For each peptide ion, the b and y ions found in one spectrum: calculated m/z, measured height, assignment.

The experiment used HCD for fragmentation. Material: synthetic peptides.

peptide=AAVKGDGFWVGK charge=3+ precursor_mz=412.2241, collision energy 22
143.081 22 b2
147.113 5 y1
152.105 1 y3^2
204.134 32 y2
242.150 2 b3
245.145 16 y4^2
271.650 1 b6^2
300.161 1 b7^2
303.203 41 y3
318.679 4 y5^2
370.245 1 b4
373.695 1 b8^2
427.266 1 b5
466.735 4 b9^2
489.282 58 y4
497.261 28 y9^2
516.269 1 b10^2
542.293 3 b6
546.795 100 y10^2
582.314 67 y11^2
599.315 39 b7
636.350 3 y5
693.372 4 y6
746.383 27 b8
808.399 1 y7
865.420 23 y8
932.462 5 b9
993.515 3 y9

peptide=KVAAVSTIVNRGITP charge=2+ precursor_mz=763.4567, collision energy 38
116.071 25 y1
217.118 16 y2
228.171 15 b2
299.208 15 b3
370.245 15 b4
469.313 12 b5
543.325 8 y5
556.345 4 b6
598.859 4 b12^2
655.401 2 b13^2
657.368 16 y6
756.436 25 y7
770.477 4 b8
869.520 18 y8
970.568 31 y9
983.588 4 b10
1057.600 100 y10
1139.690 7 b11
1156.668 43 y11
1196.711 2 b12
1227.706 29 y12
1298.743 58 y13
1397.811 12 y14

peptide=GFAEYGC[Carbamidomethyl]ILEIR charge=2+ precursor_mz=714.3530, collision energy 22
175.119 10 y1
205.097 23 b2
276.134 30 b3
288.203 18 y2
405.177 30 b4
417.246 26 y3
512.268 11 y8^2
530.330 26 y4
568.240 22 b5
576.790 9 y9^2
612.308 32 y10^2
625.262 6 b6
643.414 14 y5
685.842 9 y11^2
785.292 4 b7
803.444 20 y6
860.466 100 y7
898.376 9 b8
1011.460 10 b9
1023.529 87 y8
1140.503 8 b10
1152.572 29 y9
1223.609 16 y10
1253.587 4 b11